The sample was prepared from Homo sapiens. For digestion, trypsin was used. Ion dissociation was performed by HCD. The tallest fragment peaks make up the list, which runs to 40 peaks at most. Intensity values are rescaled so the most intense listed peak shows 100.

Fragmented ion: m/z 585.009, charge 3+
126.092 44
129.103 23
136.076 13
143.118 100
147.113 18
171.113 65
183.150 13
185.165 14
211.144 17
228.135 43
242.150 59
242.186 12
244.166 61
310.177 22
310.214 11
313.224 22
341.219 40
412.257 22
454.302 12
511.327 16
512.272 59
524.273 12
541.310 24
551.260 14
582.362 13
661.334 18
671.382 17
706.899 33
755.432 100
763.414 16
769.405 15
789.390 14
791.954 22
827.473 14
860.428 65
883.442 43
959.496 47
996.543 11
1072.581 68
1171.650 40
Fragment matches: 143.12 a2+; 1072.58 y9+; 860.43 y7+; 171.11 b2+; 242.15 AK[+42.0106] internal; 959.50 y8+; 126.09 Imm-K(ac)-NH3; 228.14 b3+; 341.22 b4+; 1171.65 y10+; 706.90 y12++; 129.10 y1-H2O+; 310.18 y2+; 412.26 b5+; 313.22 a4+; 791.95 y14++; 661.33 y5+; 147.11 y1+; 671.38 y11++; 827.47 y15++; 789.39 y6+; 582.36 b6+; 136.08 Imm-Y; 524.27 y4+; 454.30 IAK[+42.0106]V internal
Candidate: VAGIAK[+42.0106]VLVAQHDVYK, probability 99%
Modified residues: acetylation on K6 | Molecular formula: C81H133N21O22 | Calculated monoisotopic mass: 1751.9934 Da | Bond coverage: 14 of 15 | From protein: Electron transfer flavoprotein subunit alpha, mitochondrial (ETFA, P13804) | Species: Homo sapiens | Measured neutral mass: 1752.005 Da